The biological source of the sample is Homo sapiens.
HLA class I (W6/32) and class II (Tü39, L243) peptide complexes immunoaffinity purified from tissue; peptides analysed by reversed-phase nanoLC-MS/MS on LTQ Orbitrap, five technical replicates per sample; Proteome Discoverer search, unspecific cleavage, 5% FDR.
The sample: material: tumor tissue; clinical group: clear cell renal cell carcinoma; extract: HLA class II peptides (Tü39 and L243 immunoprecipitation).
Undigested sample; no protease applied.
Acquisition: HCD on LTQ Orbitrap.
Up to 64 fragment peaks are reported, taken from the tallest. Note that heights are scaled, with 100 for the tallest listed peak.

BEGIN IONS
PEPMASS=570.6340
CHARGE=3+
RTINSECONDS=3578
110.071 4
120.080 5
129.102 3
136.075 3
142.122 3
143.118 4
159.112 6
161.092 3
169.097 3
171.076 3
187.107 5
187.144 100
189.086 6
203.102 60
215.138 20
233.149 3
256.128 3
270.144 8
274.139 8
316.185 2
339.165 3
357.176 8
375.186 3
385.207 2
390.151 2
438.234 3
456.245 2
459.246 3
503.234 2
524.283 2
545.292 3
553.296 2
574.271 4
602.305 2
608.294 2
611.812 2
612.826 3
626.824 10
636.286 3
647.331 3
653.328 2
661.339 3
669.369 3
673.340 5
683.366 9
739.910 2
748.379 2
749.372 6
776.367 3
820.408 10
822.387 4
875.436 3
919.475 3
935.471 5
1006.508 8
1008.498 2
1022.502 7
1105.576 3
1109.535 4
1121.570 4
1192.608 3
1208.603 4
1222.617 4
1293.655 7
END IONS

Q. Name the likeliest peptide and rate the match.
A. TLTSVSVFVDHHLAPS
P(correct): 0.99

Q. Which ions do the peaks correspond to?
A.
  110.07 imm(H)
  120.08 imm(F)
  159.11 internal SV-CO
  161.09 internal TS-CO
  169.10 internal AP
  171.08 internal TS-H2O
  187.11 internal SV
  187.14 a2
  189.09 internal TS
  203.10 y2
  215.14 b2
  256.13 y3-H2O
  274.14 y3
  316.19 b3
  375.19 internal TSVS
  385.21 b4-H2O
  390.15 internal DHH
  459.25 internal HHLA
  503.23 internal DHHL
  524.28 y5
  653.33 b12-H2O(2+)
  661.34 y6
  748.38 y14(2+)
  776.37 y7
  875.44 y8
  1022.50 y9
  1121.57 y10
  1208.60 y11